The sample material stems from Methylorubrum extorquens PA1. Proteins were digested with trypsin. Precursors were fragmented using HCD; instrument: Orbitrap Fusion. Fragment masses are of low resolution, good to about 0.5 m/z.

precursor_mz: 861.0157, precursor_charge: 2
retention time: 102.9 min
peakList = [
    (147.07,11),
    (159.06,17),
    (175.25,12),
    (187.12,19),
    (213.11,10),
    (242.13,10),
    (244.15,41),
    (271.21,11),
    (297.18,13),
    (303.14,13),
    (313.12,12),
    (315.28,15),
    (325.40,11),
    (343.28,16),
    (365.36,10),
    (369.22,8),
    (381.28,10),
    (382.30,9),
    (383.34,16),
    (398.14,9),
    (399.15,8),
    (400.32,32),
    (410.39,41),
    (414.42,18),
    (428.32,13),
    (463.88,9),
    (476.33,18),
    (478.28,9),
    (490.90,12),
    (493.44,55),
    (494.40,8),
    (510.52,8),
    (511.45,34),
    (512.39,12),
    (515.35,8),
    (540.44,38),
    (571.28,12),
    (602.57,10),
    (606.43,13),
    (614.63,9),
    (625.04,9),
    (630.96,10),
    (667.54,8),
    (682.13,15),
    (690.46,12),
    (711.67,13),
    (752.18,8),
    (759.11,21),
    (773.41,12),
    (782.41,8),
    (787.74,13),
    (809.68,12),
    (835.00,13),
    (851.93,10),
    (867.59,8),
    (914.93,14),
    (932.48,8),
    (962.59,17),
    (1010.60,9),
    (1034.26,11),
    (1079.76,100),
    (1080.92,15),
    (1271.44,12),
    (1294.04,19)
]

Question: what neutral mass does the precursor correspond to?
1720.017 Da, calculated as (m/z − 1.00728) × 2.

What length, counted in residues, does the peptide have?
18 amino acid residues.

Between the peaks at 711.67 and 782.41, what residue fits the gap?
The interval measures 70.74 and matches alanine (A), residue mass 71.04.

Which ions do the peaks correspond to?
147.07 -> y1 +K; 414.42 -> y4 +GLP; 711.67 -> y7 +LLA; 782.41 -> y8 +A; 1079.76 -> y11 +PEA; 540.44 -> y11^2; 1294.04 -> y13 +TL; 187.12 -> b2 +SV; 315.28 -> b4 +GA; 428.32 -> b5 +L; 1010.60 -> b11; 297.18 -> b4-H2O; 410.39 -> b5-H2O; 511.45 -> b6-H2O; 159.06 -> a2; 400.32 -> a5; 244.15 -> y2 or b3; 851.93 -> precursor-H2O^2; 512.39 -> b6-H2O 13C; 1080.92 -> y11 13C

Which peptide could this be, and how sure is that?
- SVGALTLPEAALLAGLPK (99%)

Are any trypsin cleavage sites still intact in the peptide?
None.

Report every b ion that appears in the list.
b2, b4, b5 and b11.